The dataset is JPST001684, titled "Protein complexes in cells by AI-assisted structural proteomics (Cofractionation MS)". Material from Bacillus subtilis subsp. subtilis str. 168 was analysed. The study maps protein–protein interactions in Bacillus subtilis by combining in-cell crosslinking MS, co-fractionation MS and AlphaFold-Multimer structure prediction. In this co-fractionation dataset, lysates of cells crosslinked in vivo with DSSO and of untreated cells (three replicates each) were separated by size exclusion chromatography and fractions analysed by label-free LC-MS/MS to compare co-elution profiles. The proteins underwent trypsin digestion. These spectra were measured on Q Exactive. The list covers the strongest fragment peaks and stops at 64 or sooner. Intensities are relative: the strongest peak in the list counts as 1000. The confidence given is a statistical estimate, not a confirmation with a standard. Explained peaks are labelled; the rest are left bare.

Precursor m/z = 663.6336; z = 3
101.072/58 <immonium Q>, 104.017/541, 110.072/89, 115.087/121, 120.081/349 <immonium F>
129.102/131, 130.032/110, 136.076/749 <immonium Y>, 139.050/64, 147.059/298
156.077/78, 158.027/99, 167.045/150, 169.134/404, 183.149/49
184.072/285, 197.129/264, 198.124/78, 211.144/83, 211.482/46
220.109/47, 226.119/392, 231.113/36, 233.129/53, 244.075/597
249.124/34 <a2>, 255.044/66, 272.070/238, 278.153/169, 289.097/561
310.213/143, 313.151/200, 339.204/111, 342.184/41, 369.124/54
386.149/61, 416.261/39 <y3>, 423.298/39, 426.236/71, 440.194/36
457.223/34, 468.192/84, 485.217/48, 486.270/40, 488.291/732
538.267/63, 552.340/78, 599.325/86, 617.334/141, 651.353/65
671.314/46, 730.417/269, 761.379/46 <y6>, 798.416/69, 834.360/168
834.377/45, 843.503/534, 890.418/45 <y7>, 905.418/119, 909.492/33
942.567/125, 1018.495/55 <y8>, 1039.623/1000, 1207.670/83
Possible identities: {"EFESAFPYQETEDQLR": "high"}
Modified residues: none | Formula: C88H125N21O32 | Theoretical neutral mass: 1987.8800 Da | Explained intensity: 12% | Source protein: Transcription-repair-coupling factor (mfd, P37474) | Protein positions: 615-630 | Observed mass: 1987.879 Da